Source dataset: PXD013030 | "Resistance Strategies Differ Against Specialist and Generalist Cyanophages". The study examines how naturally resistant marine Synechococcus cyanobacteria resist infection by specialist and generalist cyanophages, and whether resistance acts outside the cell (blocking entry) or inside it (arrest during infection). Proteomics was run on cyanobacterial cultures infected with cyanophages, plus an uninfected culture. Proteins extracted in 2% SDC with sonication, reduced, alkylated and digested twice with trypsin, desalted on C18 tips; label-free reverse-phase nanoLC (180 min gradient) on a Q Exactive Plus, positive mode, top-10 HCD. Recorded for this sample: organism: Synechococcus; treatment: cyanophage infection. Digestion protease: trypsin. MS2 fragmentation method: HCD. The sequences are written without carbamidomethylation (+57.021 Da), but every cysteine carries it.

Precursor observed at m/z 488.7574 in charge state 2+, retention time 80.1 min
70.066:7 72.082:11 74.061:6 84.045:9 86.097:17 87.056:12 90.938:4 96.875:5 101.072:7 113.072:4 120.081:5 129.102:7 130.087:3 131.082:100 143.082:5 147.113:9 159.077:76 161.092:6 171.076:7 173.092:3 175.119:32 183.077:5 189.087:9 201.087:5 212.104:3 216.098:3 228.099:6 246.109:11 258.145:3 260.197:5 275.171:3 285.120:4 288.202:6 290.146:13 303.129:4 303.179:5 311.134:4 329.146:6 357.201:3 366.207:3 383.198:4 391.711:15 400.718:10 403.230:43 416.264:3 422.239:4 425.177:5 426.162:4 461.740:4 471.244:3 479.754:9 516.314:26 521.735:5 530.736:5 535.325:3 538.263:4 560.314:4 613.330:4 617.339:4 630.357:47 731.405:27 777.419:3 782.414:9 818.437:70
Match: SASTNILDR [99%]
Modified residues: none
Molecular formula: C39H69N13O16
Cleavages seen: 7 of 8
Residues the ladder does not order: S1-A2
Peak assignments: {"y1": 175.119, "y2": 290.146, "y3": 403.230, "y4": 516.314, "y5": 630.357, "y6": 731.405, "y6(2+)": 366.207, "y7": 818.437, "b2": 159.077, "b3": 246.109, "y5-17": 613.330, "y6-18(2+)": 357.201, "y7-18(2+)": 400.718, "b3-18": 228.099, "b4-18": 329.146, "a2": 131.082, "parent-18(2+)": 479.754, "int(ST-28)": 161.092, "int(ST-18)": 171.076, "int(ST)": 189.087, "int(TN)": 216.098, "int(STN-18)": 285.120, "int(STN)": 303.129, "immonium T": 74.061, "immonium L/I": 86.097, "immonium N": 87.056}